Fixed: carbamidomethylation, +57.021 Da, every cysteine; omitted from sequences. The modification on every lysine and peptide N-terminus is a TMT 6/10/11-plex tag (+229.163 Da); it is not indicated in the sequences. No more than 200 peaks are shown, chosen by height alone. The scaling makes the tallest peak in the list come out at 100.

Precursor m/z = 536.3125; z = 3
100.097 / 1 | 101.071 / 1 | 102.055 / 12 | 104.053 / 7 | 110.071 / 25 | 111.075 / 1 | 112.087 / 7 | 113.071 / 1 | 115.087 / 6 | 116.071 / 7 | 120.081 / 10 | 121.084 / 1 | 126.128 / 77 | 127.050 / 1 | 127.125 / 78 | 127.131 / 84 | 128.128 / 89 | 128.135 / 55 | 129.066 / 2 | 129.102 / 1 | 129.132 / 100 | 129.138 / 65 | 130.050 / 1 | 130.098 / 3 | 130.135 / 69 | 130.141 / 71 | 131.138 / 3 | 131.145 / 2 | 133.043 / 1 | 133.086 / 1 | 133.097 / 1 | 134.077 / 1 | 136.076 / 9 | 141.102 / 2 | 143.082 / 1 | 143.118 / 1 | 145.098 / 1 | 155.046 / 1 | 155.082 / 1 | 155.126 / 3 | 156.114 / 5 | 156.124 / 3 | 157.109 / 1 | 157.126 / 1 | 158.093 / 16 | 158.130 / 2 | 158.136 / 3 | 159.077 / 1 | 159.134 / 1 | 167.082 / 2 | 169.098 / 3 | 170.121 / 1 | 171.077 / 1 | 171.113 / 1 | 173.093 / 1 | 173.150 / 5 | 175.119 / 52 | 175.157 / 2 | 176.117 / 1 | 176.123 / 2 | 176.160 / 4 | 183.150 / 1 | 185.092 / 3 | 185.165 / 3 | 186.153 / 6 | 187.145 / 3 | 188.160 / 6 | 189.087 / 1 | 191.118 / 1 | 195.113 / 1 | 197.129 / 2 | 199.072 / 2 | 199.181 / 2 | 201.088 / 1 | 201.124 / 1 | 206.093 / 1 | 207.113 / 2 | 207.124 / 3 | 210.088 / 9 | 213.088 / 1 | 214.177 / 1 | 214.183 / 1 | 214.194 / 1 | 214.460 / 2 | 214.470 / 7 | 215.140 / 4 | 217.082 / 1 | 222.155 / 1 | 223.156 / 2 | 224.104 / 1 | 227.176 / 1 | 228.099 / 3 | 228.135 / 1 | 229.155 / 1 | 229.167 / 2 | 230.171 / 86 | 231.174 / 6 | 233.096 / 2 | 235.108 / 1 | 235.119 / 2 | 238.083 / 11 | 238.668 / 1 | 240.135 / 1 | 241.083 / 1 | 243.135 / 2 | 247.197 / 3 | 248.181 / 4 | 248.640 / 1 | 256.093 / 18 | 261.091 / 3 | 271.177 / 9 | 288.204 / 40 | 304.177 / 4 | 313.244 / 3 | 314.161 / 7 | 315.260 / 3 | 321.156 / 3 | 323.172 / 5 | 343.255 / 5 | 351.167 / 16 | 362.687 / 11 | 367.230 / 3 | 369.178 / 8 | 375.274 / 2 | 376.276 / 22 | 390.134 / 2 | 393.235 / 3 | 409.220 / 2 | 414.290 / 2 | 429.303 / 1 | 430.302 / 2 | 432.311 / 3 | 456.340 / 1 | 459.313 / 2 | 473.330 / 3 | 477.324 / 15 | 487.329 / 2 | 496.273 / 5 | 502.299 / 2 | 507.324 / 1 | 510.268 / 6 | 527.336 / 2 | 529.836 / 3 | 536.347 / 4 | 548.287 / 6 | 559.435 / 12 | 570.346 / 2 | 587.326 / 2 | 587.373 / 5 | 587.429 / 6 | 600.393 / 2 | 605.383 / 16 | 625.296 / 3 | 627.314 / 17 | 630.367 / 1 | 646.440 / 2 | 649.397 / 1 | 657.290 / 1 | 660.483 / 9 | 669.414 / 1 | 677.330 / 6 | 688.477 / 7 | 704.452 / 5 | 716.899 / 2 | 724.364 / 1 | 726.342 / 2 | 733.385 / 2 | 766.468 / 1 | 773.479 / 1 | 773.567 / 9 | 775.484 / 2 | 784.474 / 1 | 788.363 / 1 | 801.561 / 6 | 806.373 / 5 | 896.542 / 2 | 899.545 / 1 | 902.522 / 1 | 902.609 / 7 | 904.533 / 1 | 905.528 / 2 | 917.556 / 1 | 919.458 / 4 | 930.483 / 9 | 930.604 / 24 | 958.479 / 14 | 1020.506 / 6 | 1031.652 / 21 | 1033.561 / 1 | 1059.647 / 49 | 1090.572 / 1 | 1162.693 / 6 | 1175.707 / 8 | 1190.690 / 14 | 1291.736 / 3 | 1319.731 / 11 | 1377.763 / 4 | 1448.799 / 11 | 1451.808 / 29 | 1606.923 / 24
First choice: KTLEEMELR [99%]
Formula: C64[13C]8H125N15[15N]2O21S; Calculated monoisotopic mass: 1605.9166 Da; Mass error: -0.6 ppm; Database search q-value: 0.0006; Measured neutral mass: 1605.916 Da; Stretches of unproven order: none
Annotated peaks: y1 at 175.119, y2 at 288.204, y4 at 548.287, y5 at 677.330, y6 at 806.373, y7 at 919.458, y8 at 1020.506, b1 at 587.429, b2 at 688.477, b3 at 801.561, b4 at 930.604, b5 at 1059.647, b6 at 1190.690, b7 at 1319.731, y1-H2O at 157.109, y1-NH3 at 158.093, y2-NH3 at 271.177, y6-H2O at 788.363, a1 at 559.435, a2 at 660.483, a3 at 773.567, a4 at 902.609, a5 at 1031.652, a6 at 1162.693, a7 at 1291.736, prec at 1606.923, internal EEM at 390.134, E immonium at 102.055, M immonium at 104.053, R-NH3 immonium at 112.087, intact tag at 230.171, reporter at 126.128, reporter at 127.125, reporter at 127.131, reporter at 128.128, reporter at 128.135, reporter at 129.132, reporter at 129.138, reporter at 130.135, reporter at 130.141, reporter at 131.138, reporter at 131.145, y1 isotope at 176.123, intact tag isotope at 231.174

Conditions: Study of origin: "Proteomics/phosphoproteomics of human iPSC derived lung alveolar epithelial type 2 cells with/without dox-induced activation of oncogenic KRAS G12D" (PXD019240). Sample: Homo sapiens. The sample: strain: iPSC line with NKX2-1 GFP and SFTPC tdTomato reporters; material: iPSC-derived alveolar epithelial type 2 cells; genotype: doxycycline-inducible KRAS G12D in AAVS1; extract: whole proteome; tmt mix: doxycycline vs vehicle. The digestion used trypsin. For these measurements the instrument was Q Exactive HF-X. These are deconvoluted peaks, so an ion of higher charge, the precursor included, can appear at its 1+ m/z.